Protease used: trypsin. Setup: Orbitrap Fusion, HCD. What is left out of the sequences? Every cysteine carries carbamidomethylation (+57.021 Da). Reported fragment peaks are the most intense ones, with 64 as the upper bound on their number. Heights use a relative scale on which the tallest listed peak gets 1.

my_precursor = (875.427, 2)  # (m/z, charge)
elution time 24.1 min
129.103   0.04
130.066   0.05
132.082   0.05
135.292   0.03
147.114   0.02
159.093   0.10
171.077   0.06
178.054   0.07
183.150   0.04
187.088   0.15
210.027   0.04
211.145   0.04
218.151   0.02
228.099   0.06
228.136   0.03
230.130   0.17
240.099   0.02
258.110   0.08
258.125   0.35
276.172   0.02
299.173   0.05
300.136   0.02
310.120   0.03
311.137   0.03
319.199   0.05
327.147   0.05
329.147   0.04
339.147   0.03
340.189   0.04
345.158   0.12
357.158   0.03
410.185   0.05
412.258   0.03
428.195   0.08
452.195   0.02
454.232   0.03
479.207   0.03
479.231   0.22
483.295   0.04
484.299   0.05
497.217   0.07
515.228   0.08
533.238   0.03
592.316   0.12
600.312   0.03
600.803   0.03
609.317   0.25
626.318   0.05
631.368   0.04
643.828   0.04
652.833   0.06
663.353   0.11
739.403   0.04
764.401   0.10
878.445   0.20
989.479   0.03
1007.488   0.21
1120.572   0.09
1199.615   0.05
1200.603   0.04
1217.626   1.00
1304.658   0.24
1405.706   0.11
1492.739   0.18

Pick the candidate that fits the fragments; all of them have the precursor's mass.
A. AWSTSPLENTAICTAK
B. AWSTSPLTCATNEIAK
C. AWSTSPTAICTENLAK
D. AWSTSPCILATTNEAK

Answer: A (AWSTSPLENTAICTAK).

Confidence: confident
Assigned peaks: y1 at 147.114, y2 at 218.151, y3 at 319.199, y4 at 479.231, y5 at 592.316, y6 at 663.353, y7 at 764.401, y8 at 878.445, y9 at 1007.488, y10 at 1120.572, y11 at 1217.626, y11 2+ at 609.317, y12 at 1304.658, y12 2+ at 652.833, y13 at 1405.706, y14 at 1492.739, b2 at 258.125, b3 at 345.158, b5 at 533.238, y1-H2O at 129.103, y9-H2O at 989.479, y11-H2O at 1199.615, y11-NH3 at 1200.603, y11-H2O 2+ at 600.312, y11-NH3 2+ at 600.803, y12-H2O 2+ at 643.828, b3-H2O at 327.147, b4-H2O at 428.195, b5-H2O at 515.228, a2 at 230.130, internal PL-CO at 183.150, internal PL at 211.145, internal PLE at 340.189, internal PLEN at 454.232, internal PLENTA at 626.318, immonium W at 159.093